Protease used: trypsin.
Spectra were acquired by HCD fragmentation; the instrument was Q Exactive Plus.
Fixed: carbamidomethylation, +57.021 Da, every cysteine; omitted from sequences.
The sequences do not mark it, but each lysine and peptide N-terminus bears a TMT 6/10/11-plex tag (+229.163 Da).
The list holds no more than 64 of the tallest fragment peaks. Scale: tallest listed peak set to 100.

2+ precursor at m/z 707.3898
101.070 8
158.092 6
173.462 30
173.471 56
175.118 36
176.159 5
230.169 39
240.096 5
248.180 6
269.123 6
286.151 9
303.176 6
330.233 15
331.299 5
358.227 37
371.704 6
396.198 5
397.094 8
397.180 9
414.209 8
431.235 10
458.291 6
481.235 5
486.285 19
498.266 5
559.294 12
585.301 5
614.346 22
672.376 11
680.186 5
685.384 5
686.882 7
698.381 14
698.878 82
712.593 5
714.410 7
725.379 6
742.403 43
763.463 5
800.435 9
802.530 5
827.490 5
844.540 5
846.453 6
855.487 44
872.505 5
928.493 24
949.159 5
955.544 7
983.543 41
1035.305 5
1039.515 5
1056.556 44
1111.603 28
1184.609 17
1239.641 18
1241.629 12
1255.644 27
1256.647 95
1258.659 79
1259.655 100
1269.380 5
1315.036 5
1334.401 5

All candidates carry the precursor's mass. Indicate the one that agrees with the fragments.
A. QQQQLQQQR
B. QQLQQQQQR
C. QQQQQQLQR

QQQQLQQQR, listed as A.

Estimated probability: 99%
Matched peaks: {"101.070": "immonium Q", "158.092": "y1-NH3", "175.118": "y1", "230.169": "whole tag", "286.151": "y2-NH3", "303.176": "y2", "330.233": "a1", "358.227": "b1", "414.209": "y3-NH3", "431.235": "y3", "458.291": "a2", "486.285": "b2", "498.266": "int. QQQL", "559.294": "y4", "614.346": "b3", "672.376": "y5", "698.381": "prec-H2O^2", "698.878": "prec-NH3^2", "714.410": "a4", "725.379": "b4-NH3", "742.403": "b4", "800.435": "y6", "827.490": "a5", "855.487": "b5", "928.493": "y7", "955.544": "a6", "983.543": "b6", "1056.556": "y8", "1111.603": "b7"}